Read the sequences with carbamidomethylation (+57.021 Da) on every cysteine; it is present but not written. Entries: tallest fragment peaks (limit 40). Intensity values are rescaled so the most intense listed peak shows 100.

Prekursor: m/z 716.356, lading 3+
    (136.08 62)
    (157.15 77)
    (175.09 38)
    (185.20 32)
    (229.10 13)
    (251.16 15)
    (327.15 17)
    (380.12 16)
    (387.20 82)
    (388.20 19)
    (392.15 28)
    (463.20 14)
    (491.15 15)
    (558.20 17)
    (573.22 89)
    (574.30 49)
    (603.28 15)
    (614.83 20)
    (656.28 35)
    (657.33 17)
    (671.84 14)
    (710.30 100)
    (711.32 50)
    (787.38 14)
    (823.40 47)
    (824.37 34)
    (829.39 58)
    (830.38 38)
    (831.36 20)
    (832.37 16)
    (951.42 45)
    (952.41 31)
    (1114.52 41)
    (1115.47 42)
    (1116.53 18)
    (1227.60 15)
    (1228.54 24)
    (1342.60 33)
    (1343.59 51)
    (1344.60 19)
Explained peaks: 136.08 -> Imm-Y, 157.15 -> a(2), 175.09 -> y(1), 185.20 -> b(2), 387.20 -> y(3), 388.20 -> y(3) 13C, 558.20 -> y(8)(2+), 573.22 -> y(4), 671.84 -> y(10)(2+), 710.30 -> y(5), 711.32 -> y(5) 13C, 787.38 -> b(7)-18, 823.40 -> y(6), 951.42 -> y(7), 952.41 -> y(7) 13C, 1114.52 -> y(8), 1227.60 -> y(9), 1342.60 -> y(10)
Proposed sequence: ALQTDYIDLYQIHWPDR
Probability correct: 99%
Not ruled out: none close
Modified residues: none; Molecular formula: C99H143N25O29; Share of listed intensity explained: 58%; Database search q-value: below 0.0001; Protein's organism: Trichodesmium erythraeum; Measured neutral mass: 2146.046 Da; Residues the ladder does not order: A1-L2, Q3-I7, P15-D16

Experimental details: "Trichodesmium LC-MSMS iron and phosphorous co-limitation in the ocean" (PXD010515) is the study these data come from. This one is from Trichodesmium erythraeum IMS101. Recorded for this sample: strain: IMS101. The digest was prepared with trypsin. Acquisition was done on Orbitrap Fusion. Low-resolution MS/MS; allow 0.5 m/z on fragment masses.